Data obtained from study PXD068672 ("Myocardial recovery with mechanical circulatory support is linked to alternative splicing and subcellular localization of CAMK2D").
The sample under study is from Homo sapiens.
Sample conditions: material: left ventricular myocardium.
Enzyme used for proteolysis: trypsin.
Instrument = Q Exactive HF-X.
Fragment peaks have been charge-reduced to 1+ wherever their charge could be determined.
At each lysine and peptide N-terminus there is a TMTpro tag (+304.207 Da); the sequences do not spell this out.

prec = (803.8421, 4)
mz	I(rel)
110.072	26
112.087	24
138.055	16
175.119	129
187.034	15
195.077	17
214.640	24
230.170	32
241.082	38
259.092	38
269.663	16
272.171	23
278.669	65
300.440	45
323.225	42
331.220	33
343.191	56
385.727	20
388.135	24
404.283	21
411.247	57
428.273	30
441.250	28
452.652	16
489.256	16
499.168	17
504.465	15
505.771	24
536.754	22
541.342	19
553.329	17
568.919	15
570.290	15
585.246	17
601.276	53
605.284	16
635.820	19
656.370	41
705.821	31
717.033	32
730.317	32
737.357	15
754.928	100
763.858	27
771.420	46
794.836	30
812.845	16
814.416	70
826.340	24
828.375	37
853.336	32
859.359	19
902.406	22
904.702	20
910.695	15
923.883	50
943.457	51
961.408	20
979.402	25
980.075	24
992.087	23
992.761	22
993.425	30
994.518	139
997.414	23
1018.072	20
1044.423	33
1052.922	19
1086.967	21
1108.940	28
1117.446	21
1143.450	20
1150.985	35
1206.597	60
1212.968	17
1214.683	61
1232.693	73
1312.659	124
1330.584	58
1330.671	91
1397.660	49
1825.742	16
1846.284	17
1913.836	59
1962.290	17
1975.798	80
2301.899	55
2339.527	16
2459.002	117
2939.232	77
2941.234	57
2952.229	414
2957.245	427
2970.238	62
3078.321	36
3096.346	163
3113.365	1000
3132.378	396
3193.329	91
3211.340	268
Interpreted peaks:
- 175.119: y1+ +R
- 331.220: y2+ +R
- 428.273: y3+ +P
- 214.640: y3++
- 278.669: y4++ +Q
- 343.191: y5++ +E
- 814.416: y6+ +E
- 943.457: y7+ +E
- 536.754: y8++ +E
- 601.276: y9++ +E
- 1330.584: y10+ +E
- 730.317: y11++ +E
- 794.836: y12++ +E
- 859.359: y13++ +E
- 923.883: y14++ +E
- 1975.798: y15+ +E
- 1052.922: y16++ +E
- 1117.446: y17++ +E
- 404.283: b1+ +V
- 541.342: b2+ +H
- 656.370: b3+ +D
- 812.845: b10++
- 585.246: b11+++ +E
- 411.247: y3-NH3+
- 979.402: y15-H2O++
- 1108.940: y17-NH3++
- 2459.002: y19-H3PO4+
- 441.250: b5-H3PO4++
- 505.771: b6-H3PO4++
- 570.290: b7-H3PO4++
- 1397.660: b9-H3PO4+
- 763.858: b10-H3PO4++
- 828.375: b11-H3PO4++
- 1913.836: b13-H3PO4+
- 1150.985: b16-H3PO4++
- 388.135: internal EEE
- 110.072: immonium H
- 112.087: immonium R-NH3
Suggested sequence: VHDRS[Phospho]EEEEEEEEEEEEEQPRR
Estimated confidence: very strong, 99%
Mods: phosphorylation on S5 | Monoisotopic mass: 3211.3387 Da | Intensity explained: 25% | Bonds covered: 20 of 21 | Order not shown by the fragments: R4-S5